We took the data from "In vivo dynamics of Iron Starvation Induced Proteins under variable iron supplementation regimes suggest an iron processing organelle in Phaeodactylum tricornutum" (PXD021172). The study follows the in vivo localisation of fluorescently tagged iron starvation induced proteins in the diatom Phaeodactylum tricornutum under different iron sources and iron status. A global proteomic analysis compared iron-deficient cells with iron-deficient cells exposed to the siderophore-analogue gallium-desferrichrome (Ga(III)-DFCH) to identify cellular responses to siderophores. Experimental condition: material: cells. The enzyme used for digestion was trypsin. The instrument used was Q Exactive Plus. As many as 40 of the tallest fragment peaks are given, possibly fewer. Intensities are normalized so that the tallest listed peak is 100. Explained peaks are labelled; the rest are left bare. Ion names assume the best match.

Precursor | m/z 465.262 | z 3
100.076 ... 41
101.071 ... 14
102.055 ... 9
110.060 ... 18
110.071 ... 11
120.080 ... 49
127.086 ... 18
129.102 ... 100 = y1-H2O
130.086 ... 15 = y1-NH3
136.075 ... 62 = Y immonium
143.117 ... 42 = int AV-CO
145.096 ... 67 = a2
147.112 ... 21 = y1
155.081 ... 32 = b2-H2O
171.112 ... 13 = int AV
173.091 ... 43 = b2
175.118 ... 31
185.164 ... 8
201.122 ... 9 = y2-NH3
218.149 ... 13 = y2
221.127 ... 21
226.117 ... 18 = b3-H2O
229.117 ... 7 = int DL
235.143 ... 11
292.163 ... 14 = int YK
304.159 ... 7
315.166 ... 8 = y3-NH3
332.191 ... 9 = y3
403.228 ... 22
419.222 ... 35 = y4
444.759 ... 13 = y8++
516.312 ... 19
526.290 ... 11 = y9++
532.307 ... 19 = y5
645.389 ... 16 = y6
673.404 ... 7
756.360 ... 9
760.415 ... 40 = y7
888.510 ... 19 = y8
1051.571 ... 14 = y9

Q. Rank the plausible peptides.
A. ATAVYKDLLSNAK [confident, 99%]

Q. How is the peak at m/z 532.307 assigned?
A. What appears at m/z 532.307 is y5, namely the last 5 residues (LSNAK), charge 1+.

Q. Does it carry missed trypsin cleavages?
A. Missed after K6; count 1.

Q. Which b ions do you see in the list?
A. b2.

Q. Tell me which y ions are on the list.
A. y1, y2, y3, y4, y5, y6, y7, y8 and y9.